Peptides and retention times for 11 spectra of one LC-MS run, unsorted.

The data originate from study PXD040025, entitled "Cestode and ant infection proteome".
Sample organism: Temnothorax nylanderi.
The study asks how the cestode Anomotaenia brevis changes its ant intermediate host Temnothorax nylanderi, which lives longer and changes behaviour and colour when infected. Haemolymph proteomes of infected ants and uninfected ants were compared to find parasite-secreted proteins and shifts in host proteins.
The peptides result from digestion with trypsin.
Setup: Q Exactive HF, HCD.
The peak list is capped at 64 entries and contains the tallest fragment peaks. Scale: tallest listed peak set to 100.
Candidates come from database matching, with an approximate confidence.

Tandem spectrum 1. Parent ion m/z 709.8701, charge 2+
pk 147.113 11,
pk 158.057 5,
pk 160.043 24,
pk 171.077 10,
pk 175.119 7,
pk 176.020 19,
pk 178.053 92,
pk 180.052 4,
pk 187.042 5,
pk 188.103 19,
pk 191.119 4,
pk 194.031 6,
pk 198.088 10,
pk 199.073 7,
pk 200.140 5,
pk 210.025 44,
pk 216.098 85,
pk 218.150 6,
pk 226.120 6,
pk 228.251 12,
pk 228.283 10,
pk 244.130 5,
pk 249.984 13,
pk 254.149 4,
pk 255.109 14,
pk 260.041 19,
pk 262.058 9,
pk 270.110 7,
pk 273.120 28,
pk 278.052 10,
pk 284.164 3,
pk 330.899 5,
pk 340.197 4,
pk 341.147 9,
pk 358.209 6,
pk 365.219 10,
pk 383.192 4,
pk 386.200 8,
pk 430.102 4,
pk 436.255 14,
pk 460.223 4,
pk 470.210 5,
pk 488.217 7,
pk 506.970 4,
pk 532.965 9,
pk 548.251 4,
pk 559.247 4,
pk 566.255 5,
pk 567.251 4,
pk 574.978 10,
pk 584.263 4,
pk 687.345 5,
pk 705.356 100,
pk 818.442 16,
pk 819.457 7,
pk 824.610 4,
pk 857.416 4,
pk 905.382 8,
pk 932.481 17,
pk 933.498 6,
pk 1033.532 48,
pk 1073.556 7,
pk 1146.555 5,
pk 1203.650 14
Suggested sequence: NTGITNLPGDAFAK, confident, 99%
Fragment annotation:
mz,ion
147.113,y1
218.150,y2
365.219,y3
436.255,y4
705.356,y7
818.442,y8
932.481,y9
1033.532,y10
1203.650,y12
216.098,b2
273.120,b3
386.200,b4
200.140,y2-H2O
687.345,y7-H2O
198.088,b2-H2O
199.073,b2-NH3
255.109,b3-H2O
584.263,b6-NH3
188.103,a2
358.209,a4
270.110,int. PGD
341.147,int. PGDA
383.192,int. LPGD
488.217,int. PGDAF
RT (min): 74.7

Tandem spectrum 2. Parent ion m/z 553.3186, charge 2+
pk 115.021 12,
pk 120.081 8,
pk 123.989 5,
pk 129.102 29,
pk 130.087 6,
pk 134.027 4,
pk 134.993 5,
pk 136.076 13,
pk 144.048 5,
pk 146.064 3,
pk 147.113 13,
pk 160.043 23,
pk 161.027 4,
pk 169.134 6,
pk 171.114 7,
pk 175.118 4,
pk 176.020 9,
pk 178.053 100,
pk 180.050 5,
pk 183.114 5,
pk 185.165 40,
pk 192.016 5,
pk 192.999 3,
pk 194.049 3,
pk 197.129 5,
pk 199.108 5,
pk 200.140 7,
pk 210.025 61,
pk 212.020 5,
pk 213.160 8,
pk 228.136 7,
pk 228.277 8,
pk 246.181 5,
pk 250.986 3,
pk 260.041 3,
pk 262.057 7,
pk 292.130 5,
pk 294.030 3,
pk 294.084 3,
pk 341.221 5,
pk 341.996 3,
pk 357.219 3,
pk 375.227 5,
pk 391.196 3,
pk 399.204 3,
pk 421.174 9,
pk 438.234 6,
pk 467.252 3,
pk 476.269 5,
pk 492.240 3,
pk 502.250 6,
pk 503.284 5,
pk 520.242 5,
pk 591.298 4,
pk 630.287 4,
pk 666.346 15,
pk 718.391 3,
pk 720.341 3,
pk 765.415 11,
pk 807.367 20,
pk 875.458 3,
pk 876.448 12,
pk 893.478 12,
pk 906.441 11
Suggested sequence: LVQVYQEVK, confident, 99%
Fragment annotation:
mz,ion
147.113,y1
246.181,y2
375.227,y3
503.284,y4
666.346,y5
765.415,y6
893.478,y7
213.160,b2
341.221,b3
129.102,y1-H2O
130.087,y1-NH3
357.219,y3-H2O
875.458,y7-H2O
876.448,y7-NH3
438.234,y7-H2O++
185.165,a2
391.196,int. QVY
421.174,int. YQE
520.242,int. VYQE
136.076,immonium Y
RT (min): 52.6

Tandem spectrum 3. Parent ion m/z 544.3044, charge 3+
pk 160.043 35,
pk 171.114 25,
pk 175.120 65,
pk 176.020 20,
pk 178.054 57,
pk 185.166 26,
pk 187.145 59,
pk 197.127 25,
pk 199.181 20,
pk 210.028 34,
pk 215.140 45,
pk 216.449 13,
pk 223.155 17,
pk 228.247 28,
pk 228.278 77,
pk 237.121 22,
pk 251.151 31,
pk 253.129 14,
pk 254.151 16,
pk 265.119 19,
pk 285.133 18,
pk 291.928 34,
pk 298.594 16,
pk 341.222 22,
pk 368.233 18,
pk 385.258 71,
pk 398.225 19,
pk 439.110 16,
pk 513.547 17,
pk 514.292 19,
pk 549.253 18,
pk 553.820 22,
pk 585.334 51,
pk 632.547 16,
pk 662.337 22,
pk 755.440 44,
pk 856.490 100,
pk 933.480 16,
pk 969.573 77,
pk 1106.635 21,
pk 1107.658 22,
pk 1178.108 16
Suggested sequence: LTYFHLTGLAEPIR, confident, 99%
Fragment annotation:
mz,ion
175.120,y1
385.258,y3
514.292,y4
585.334,y5
755.440,y7
856.490,y8
969.573,y9
1106.635,y10
553.820,y10++
215.140,b2
662.337,b5
933.480,b8
368.233,y3-NH3
197.127,b2-H2O
187.145,a2
171.114,int. GL
223.155,int. HL-CO
237.121,int. TY-CO
251.151,int. HL
265.119,int. TY
285.133,int. FH
RT (min): 90.4

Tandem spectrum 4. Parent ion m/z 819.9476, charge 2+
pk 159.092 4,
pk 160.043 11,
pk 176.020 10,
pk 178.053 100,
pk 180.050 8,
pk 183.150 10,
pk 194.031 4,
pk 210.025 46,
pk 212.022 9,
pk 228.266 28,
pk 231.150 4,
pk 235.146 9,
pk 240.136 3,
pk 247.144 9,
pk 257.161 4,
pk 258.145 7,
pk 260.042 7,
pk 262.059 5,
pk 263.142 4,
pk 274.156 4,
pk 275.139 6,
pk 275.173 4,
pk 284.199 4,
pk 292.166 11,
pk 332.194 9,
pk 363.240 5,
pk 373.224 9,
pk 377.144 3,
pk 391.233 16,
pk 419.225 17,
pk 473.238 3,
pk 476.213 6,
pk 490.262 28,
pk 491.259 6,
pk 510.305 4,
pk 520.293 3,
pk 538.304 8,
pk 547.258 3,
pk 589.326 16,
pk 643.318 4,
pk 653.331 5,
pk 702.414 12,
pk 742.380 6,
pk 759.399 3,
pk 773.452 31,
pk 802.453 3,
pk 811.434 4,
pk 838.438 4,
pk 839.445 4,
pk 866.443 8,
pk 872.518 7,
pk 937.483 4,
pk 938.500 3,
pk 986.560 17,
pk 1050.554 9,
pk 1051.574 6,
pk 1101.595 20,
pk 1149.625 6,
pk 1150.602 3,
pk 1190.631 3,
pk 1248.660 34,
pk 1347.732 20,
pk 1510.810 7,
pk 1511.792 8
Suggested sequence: KYVFDNVALVASGQK, confident, 99%
Fragment annotation:
mz,ion
275.173,y2
332.194,y3
419.225,y4
490.262,y5
589.326,y6
702.414,y7
773.452,y8
872.518,y9
986.560,y10
1101.595,y11
1248.660,y12
1347.732,y13
1510.810,y14
292.166,b2
391.233,b3
538.304,b4
653.331,b5
866.443,b7
937.483,b8
1050.554,b9
1149.625,b10
257.161,y2-H2O
258.145,y2-NH3
473.238,y5-NH3
274.156,b2-H2O
275.139,b2-NH3
373.224,b3-H2O
520.293,b4-H2O
363.240,a3
510.305,a4
811.434,prec-NH3++
235.146,int. YV-CO
247.144,int. VF
263.142,int. YV
284.199,int. VAL
377.144,int. FDN
476.213,int. VFDN
RT (min): 74.9

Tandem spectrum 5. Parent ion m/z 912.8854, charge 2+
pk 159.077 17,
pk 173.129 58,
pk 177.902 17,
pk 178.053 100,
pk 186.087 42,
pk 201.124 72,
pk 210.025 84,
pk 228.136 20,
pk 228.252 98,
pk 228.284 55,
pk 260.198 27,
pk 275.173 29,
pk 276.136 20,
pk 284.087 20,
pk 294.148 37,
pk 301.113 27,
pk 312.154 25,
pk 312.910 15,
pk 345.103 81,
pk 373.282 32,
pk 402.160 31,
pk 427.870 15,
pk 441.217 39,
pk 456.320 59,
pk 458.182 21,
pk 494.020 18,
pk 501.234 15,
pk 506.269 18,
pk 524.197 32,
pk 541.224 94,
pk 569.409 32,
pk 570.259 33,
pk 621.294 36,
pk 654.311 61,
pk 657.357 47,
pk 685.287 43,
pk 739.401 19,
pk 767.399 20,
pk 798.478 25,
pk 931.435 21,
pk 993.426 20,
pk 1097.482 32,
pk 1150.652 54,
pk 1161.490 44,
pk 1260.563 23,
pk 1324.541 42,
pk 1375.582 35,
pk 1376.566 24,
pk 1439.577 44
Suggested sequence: VTGQDYDDFVDEFM(ox)K, confident, 99%
Fragment annotation:
mz,ion
294.148,y2
441.217,y3
570.259,y4
685.287,y5
1161.490,y9
1324.541,y10
1439.577,y11
201.124,b2
501.234,b5
276.136,y2-H2O
1097.482,y9-CH4SO
173.129,a2
301.113,int. GQD
402.160,int. TGQD
RT (min): 88.0

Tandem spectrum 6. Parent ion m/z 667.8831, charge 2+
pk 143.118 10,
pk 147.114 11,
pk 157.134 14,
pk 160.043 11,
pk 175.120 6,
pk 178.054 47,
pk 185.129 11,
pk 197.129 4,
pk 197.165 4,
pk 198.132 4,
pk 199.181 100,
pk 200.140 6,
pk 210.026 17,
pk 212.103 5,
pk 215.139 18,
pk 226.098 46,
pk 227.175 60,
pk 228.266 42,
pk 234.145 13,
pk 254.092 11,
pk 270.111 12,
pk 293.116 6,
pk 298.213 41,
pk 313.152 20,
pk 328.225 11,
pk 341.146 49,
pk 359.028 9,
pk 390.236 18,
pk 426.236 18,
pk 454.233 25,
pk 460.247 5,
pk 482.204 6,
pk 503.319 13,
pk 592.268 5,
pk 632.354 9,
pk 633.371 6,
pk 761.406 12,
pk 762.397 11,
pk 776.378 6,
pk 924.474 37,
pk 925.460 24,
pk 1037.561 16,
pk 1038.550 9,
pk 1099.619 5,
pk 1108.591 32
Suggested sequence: LIALYEELGVSK, confident, 99%
Fragment annotation:
mz,ion
147.114,y1
234.145,y2
390.236,y4
503.319,y5
632.354,y6
761.406,y7
924.474,y8
1037.561,y9
1108.591,y10
227.175,b2
298.213,b3
199.181,a2
157.134,int. IA-CO
185.129,int. IA
293.116,int. YE
RT (min): 92.7

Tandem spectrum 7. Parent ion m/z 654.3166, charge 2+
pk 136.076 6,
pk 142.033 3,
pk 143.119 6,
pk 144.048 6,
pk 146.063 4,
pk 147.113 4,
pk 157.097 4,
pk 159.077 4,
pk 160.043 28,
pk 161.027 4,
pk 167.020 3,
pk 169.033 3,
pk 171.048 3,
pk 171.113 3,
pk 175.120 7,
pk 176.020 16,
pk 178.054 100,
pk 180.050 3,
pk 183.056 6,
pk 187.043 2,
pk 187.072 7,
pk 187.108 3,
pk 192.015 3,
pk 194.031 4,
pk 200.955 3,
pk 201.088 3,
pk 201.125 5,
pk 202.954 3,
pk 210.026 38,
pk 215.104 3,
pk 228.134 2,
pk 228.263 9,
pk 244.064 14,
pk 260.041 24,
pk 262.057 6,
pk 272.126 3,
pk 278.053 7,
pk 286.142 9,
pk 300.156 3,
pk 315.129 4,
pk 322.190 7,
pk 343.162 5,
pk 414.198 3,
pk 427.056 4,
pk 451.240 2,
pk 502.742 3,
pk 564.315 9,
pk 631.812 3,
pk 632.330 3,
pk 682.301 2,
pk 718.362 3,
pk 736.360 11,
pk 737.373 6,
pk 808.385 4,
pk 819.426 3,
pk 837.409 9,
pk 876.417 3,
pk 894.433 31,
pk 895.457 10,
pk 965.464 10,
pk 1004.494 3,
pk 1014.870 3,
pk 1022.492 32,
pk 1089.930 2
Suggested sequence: ADVGAGTGDLEFR, confident, 99%
Fragment annotation:
mz,ion
175.120,y1
322.190,y2
564.315,y4
736.360,y6
837.409,y7
894.433,y8
965.464,y9
1022.492,y10
187.072,b2
286.142,b3
343.162,b4
414.198,b5
718.362,y6-H2O
876.417,y8-H2O
1004.494,y10-H2O
502.742,y10-H2O++
159.077,a2
228.134,int. VGA
272.126,int. DVG
RT (min): 62.4

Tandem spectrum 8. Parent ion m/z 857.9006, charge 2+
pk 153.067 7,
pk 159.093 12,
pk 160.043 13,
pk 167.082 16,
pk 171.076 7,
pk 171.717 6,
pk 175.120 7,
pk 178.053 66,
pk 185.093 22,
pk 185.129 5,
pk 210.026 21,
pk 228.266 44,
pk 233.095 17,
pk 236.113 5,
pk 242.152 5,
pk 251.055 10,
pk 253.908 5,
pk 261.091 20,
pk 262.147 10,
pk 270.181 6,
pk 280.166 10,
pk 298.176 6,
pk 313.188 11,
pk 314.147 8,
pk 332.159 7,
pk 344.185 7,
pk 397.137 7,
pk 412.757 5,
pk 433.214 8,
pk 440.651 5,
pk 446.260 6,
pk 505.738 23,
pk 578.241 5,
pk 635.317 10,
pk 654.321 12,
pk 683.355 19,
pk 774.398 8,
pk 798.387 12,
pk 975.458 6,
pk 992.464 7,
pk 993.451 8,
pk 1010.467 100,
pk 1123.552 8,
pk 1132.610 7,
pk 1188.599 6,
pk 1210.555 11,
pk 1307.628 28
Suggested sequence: EMFPSIPDDHIGNSR, confident, 99%
Fragment annotation:
mz,ion
175.120,y1
262.147,y2
433.214,y4
683.355,y6
798.387,y7
1010.467,y9
505.738,y9++
1123.552,y10
1307.628,y12
654.321,y12++
261.091,b2
992.464,y9-H2O
993.451,y9-NH3
233.095,a2
167.082,int. PS-H2O
185.093,int. PS
280.166,int. PSI-H2O
298.176,int. PSI
332.159,int. FPS
RT (min): 75.2

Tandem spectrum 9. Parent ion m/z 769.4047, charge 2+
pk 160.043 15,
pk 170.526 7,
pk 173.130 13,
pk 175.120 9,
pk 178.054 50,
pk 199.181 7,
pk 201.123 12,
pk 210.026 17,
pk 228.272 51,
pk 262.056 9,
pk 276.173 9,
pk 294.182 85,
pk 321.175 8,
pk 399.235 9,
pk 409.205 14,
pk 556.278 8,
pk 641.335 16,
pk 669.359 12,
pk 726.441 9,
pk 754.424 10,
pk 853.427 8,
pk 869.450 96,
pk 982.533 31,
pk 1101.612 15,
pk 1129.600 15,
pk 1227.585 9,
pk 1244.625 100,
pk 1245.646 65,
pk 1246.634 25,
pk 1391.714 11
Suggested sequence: RIEQNIDIFDFK, confident, 99%
Fragment annotation:
mz,ion
294.182,y2
409.205,y3
556.278,y4
669.359,y5
399.235,b3
641.335,b5
754.424,b6
869.450,b7
982.533,b8
1129.600,b9
1244.625,b10
1391.714,b11
276.173,y2-H2O
1227.585,b10-NH3
1101.612,a9
RT (min): 88.0

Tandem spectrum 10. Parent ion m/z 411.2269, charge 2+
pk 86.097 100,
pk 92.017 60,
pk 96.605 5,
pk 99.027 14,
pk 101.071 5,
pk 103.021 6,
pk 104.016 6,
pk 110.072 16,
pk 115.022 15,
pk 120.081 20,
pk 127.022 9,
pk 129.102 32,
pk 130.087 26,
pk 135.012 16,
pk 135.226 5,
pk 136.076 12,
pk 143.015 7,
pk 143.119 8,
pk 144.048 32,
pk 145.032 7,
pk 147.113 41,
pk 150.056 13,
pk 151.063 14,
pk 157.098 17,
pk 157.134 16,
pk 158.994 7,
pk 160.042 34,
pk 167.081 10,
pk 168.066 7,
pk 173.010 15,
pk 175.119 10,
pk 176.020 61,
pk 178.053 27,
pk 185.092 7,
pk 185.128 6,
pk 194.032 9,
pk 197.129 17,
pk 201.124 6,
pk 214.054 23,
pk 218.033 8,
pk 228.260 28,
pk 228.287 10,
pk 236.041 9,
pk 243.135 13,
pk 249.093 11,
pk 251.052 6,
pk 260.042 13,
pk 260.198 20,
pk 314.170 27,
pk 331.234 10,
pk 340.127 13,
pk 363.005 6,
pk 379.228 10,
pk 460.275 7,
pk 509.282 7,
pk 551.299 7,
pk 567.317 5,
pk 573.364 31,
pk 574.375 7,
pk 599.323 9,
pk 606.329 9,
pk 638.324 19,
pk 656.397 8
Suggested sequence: TM(ox)LEALK, confident, 98%
Fragment annotation:
mz,ion
147.113,y1
260.198,y2
331.234,y3
460.275,y4
573.364,y5
249.093,b2
129.102,y1-H2O
130.087,y1-NH3
656.397,y6-CH4SO
185.092,b2-CH4SO
379.228,prec-CH4SO++
314.170,int. LEA
86.097,immonium L/I
RT (min): 39.4

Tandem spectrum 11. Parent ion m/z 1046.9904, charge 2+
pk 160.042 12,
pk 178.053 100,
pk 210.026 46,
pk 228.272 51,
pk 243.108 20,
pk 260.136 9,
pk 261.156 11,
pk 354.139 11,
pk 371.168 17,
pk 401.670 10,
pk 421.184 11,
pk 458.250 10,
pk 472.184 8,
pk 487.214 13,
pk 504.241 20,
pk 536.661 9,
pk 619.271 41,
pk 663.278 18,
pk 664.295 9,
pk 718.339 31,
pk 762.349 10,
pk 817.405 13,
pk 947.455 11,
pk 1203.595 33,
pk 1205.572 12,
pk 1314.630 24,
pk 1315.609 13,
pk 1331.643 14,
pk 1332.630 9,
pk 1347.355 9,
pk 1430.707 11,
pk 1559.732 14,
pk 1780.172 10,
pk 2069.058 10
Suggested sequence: GGQQYEVQGTVEVVDQDGGK, confident, 99%
Fragment annotation:
mz,ion
261.156,y3
504.241,y5
619.271,y6
718.339,y7
817.405,y8
1203.595,y12
1331.643,y13
1430.707,y14
1559.732,y15
243.108,b3
371.168,b4
663.278,b6
762.349,b7
487.214,y5-NH3
1314.630,y13-NH3
354.139,b4-NH3
RT (min): 61.9